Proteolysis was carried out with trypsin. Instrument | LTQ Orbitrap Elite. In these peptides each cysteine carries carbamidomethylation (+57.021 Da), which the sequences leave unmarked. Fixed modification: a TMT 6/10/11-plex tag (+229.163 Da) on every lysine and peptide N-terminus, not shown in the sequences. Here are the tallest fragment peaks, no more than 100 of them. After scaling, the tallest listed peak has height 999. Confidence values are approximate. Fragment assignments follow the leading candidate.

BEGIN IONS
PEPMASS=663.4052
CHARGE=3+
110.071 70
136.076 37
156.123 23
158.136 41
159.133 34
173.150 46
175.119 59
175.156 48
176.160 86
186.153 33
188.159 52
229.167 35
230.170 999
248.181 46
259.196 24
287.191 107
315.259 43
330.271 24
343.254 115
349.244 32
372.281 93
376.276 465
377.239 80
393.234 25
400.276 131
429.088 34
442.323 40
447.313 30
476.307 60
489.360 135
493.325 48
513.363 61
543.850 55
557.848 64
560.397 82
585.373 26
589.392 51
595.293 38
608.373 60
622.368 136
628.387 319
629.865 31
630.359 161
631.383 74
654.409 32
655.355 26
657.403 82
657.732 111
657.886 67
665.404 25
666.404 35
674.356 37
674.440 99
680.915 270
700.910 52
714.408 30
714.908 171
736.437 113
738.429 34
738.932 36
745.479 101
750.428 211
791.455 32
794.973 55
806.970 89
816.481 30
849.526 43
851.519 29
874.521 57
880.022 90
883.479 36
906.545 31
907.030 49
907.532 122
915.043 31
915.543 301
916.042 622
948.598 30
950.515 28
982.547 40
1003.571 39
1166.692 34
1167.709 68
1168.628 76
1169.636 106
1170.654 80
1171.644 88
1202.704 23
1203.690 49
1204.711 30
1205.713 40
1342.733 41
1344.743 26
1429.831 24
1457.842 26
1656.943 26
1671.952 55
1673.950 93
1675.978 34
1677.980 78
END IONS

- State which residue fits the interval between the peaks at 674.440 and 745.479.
  The match is alanine (A): gap 71.039, residue mass 71.037.

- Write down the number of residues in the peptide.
  The peptide has 12 residues.

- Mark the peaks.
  {"376.276": "y(1) +K", "489.360": "y(2) +I", "560.397": "y(3) +A", "674.440": "y(4) +N", "745.479": "y(5) +A", "874.521": "y(6) +E", "1003.571": "y(7) +E", "680.915": "y(8)^2 +K", "738.429": "y(9)^2 +D", "794.973": "y(10)^2 +L", "851.519": "y(11)^2 +I", "287.191": "b(1) +G", "400.276": "b(2) +I", "513.363": "b(3) +L", "628.387": "b(4) +D", "493.325": "b(5)^2 +K", "557.848": "b(6)^2 +E", "622.368": "b(7)^2 +E", "657.886": "b(8)^2 +A", "714.908": "b(9)^2 +N", "750.428": "b(10)^2 +A", "806.970": "b(11)^2 +I", "1457.842": "y(9)-18", "259.196": "a(1)", "372.281": "a(2)", "657.403": "parent-18^3", "657.732": "parent-17^3", "230.170": "tag ion", "738.932": "y(9)^2 iso1"}

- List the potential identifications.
  GILDKEEANAIK (prob. 99%)

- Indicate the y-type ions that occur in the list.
  y1, y2, y3, y4, y5, y6, y7, y8, y9, y10 and y11.

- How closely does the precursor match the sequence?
  Against the calculated m/z of 663.4047, the error is +0.8 ppm.